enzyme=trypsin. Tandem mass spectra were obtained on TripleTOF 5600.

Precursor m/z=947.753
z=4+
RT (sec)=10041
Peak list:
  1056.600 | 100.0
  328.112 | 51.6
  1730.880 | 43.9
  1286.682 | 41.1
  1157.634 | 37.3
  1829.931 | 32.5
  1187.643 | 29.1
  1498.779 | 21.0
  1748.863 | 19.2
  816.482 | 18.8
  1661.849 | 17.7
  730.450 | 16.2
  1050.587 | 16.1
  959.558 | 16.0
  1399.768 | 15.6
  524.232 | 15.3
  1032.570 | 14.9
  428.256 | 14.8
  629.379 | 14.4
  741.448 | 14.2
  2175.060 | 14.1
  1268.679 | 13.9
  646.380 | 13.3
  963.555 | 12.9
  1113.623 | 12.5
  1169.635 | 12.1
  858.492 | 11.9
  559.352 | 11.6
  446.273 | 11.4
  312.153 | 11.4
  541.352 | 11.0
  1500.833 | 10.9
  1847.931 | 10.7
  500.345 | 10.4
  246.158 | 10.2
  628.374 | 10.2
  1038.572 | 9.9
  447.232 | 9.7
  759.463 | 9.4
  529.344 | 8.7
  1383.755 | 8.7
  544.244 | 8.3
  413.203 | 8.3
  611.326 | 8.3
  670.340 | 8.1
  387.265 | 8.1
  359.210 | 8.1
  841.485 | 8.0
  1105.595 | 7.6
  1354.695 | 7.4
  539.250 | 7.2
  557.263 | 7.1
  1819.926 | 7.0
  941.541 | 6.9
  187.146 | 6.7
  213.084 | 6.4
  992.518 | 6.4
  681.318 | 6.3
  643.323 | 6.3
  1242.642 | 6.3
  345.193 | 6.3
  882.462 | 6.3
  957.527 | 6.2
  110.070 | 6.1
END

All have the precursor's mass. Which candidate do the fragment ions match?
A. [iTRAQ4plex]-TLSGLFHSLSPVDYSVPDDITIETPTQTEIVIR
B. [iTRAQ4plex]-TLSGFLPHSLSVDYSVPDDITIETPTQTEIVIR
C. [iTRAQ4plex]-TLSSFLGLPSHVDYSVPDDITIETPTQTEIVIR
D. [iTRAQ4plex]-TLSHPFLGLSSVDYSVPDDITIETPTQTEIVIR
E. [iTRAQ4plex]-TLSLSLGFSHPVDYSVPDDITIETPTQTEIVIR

Chosen: E ([iTRAQ4plex]-TLSLSLGFSHPVDYSVPDDITIETPTQTEIVIR). The matched b and y ions number 17 for A, 16 for B, 17 for C, 16 for D and 23 for E.

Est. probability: 99%
Assigned peaks:
ion	m/z
H immonium	110.07
internal PD	213.08
b1	246.16
internal PVD	312.15
internal PDD	328.11
y3	387.27
b3-H2O	428.26
b3	446.27
y4	500.35
b4-H2O	541.35
b4	559.35
b5-H2O	628.37
b5	646.38
y6	730.45
b6-H2O	741.45
b6	759.46
b7	816.48
y7-NH3	841.49
y7	858.49
y8-H2O	941.54
y8	959.56
b8	963.56
b9-H2O	1032.57
y9-H2O	1038.57
b9	1050.59
y9	1056.60
y10	1157.63
b10-H2O	1169.64
b10	1187.64
b22-H2O++	1242.64
y11-H2O	1268.68
y11	1286.68
b12	1383.76
y12	1399.77
b13	1498.78
y13	1500.83
b14	1661.85
b15-H2O	1730.88
b15	1748.86
b16-H2O	1829.93
b16	1847.93
b19	2175.06